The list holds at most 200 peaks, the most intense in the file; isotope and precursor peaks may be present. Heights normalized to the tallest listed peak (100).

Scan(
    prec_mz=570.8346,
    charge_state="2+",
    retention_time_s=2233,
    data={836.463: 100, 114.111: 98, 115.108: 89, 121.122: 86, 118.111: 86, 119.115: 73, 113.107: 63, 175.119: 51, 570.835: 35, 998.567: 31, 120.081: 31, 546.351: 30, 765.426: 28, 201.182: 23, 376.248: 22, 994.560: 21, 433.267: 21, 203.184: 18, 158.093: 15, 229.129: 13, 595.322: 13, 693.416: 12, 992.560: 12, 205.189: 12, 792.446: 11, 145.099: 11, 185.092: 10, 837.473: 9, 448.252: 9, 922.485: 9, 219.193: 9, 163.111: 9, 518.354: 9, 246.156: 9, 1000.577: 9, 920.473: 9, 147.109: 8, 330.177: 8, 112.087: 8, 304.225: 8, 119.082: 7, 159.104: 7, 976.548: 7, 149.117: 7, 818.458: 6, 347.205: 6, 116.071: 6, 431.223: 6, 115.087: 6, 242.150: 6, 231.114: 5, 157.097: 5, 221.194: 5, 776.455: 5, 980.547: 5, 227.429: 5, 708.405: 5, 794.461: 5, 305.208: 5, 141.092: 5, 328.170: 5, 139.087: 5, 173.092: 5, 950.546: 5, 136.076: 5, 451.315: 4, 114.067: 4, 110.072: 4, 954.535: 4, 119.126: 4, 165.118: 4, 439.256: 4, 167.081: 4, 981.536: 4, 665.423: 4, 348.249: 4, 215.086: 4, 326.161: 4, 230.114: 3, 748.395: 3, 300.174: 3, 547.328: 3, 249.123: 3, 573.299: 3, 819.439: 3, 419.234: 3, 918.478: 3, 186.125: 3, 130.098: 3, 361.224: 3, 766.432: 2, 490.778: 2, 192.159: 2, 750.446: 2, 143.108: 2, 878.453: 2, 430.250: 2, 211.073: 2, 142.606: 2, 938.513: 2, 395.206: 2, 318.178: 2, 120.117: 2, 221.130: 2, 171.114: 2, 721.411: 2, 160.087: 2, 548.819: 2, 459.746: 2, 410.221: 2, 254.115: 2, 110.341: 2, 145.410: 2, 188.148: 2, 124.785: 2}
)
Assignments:
* 112.09 = R-NH3 immonium
* 113.11 = tag reporter
* 114.11 = tag reporter
* 115.11 = tag reporter
* 118.11 = tag reporter
* 119.12 = tag reporter
* 120.12 = tag reporter
* 121.12 = tag reporter
* 158.09 = y(1)-NH3
* 175.12 = y(1)
* 229.13 = y(2)-NH3
* 246.16 = y(2)
* 318.18 = internal GLF
* 330.18 = y(3)-NH3
* 347.21 = y(3)
* 348.25 = a(1)
* 376.25 = b(1)
* 431.22 = y(4)-NH3
* 433.27 = b(2)
* 448.25 = y(4)
* 518.35 = a(3)
* 546.35 = b(3)
* 570.84 = precursor^2+
* 595.32 = y(5)
* 693.42 = b(4)
* 708.41 = y(6)
* 748.40 = y(7)-NH3
* 765.43 = y(7)
* 766.43 = y(7) isotope
* 776.46 = b(5)-H2O
* 794.46 = b(5)
Candidate peptides:
* [iTRAQ8plex]-AGLFTTAR | very strong
Modified residues: an iTRAQ 8-plex tag on the N-terminus
Chemical formula: C44[13C]7H85N14[15N]O14
Calculated mass: 1139.6606 Da
Mass error: -5.2 ppm
Intensity explained: 58%
Bond coverage: 7 of 7
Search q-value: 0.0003
Precursor neutral mass: 1139.655 Da
Residues whose order the peaks leave open: none

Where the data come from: Derived from Capra hircus. Sample conditions: strain: Anhui white goat; material: ovary; itraq mix: prepubertal and pubertal ovaries. The protein sample was treated with trypsin for digestion. Source instrument: Q Exactive HF.